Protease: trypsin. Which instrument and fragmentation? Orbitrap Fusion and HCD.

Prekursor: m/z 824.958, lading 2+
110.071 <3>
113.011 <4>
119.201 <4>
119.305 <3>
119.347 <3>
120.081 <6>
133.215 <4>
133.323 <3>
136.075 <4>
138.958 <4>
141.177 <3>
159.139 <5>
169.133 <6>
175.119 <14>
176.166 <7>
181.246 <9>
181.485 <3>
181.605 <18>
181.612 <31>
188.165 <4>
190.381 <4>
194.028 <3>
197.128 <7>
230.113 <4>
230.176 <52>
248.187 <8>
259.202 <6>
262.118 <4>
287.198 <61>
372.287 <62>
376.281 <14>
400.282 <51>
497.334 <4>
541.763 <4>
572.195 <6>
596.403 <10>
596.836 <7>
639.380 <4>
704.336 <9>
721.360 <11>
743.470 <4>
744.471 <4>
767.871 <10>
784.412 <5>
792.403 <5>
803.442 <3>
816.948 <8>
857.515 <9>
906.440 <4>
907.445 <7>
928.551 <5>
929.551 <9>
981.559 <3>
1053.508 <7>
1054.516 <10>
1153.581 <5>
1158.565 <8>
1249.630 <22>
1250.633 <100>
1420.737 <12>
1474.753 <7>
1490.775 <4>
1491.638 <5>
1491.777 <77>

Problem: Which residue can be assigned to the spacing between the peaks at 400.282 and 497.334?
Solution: Observed difference: 97.052. Matching residue: proline (P). Residue mass: 97.053.

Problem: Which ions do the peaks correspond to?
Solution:
372.287  a2
400.282  b2
1249.630  y11
175.119  y1
721.360  y6
596.403  b4
857.515  b6
704.336  y6-NH3
1053.508  y9
120.081  immonium F
259.202  a1
792.403  y7
928.551  b7
906.440  y8
497.334  b3
743.470  b5

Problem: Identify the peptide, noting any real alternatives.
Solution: [TMT6plex]-GIPVFNAPFSNTR (confidence 99%)

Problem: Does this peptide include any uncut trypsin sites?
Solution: None were missed.

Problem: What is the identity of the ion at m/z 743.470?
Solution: The ion observed at m/z 743.470 is b5. It represents the first 5 residues (GIPVF), charge 1+.

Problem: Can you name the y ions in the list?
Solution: y1, y6, y7, y8, y9 and y11.

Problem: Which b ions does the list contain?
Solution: b2, b3, b4, b5, b6 and b7.